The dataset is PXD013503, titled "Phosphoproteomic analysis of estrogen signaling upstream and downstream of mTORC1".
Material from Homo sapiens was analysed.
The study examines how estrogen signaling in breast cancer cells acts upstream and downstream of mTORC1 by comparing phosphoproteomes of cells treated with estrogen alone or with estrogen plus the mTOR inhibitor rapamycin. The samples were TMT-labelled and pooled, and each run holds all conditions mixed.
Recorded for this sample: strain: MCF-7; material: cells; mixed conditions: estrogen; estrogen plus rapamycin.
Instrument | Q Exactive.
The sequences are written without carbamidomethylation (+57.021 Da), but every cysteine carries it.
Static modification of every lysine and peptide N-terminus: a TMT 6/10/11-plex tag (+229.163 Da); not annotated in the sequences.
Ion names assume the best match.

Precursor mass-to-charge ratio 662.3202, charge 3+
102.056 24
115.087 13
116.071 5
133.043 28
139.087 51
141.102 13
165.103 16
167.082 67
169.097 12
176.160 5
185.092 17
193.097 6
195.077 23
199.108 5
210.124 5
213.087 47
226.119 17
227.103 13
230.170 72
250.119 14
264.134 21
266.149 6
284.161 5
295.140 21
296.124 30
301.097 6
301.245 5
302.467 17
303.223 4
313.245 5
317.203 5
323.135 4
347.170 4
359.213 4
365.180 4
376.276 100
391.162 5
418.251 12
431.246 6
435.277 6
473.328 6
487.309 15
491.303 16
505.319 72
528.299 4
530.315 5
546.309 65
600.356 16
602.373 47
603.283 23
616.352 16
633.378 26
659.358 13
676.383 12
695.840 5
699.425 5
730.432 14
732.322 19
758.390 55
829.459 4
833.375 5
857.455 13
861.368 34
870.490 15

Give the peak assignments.
102.056: imm. E, 133.043: imm. C(cam), 230.170: intact tag, 317.203: b1, 376.276: y1, 418.251: b2, 487.309: y2-H2O, 505.319: y2, 528.299: b3-H2O, 546.309: b3, 616.352: y3-NH3, 633.378: y3, 730.432: y4, 758.390: b5, 829.459: a6, 857.455: b6, 870.490: y6-H3PO4

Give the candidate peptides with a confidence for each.
1) STQPDVCAS(+79.97)PQEK, 0.99

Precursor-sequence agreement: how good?
Expected m/z 662.3199; deviation +0.5 ppm.

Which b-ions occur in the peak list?
b1, b2, b3, b5 and b6.

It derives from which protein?
GON-4-like protein (GON4L, Q3T8J9), residues 198 to 210.

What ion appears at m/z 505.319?
m/z 505.319 is y2: the last 2 residues (EK), charge 1+.